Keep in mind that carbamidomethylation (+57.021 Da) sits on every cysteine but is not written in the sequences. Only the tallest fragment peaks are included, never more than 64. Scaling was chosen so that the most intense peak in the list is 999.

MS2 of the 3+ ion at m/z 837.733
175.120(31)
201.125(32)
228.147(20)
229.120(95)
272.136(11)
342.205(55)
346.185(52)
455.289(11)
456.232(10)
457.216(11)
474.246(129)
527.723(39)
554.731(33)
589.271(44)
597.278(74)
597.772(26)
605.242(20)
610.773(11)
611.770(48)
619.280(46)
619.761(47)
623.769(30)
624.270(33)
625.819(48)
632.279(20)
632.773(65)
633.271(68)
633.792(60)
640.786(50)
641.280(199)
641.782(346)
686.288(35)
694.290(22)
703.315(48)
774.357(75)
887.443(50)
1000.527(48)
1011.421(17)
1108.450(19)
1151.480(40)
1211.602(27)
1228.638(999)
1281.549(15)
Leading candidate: YSCVGVFQQGRVEILANDQGNR as its M+1 isotope (0.50) / YSCVGVFQQ(+0.98)GRVEILANDQGNR (0.20) / YSCVGVFQ(+0.98)QGRVEILANDQGNR (0.20)
Matched peaks (top candidate): 175.120 -> y1 +R | 346.185 -> y3 +GN | 474.246 -> y4 +Q | 589.271 -> y5 +D | 703.315 -> y6 +N | 774.357 -> y7 +A | 887.443 -> y8 +L | 1000.527 -> y9 +I | 1228.638 -> y11 +VE | 272.136 -> y2-NH3 | 456.232 -> y4-H2O | 457.216 -> y4-NH3 | 686.288 -> y6-NH3 | 1211.602 -> y11-NH3 | 201.125 -> internal-VE-CO | 229.120 -> internal-VE | 342.205 -> internal-VEI | 455.289 -> internal-VEIL

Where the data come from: The biological source of the sample is Homo sapiens. Dissociation method: HCD.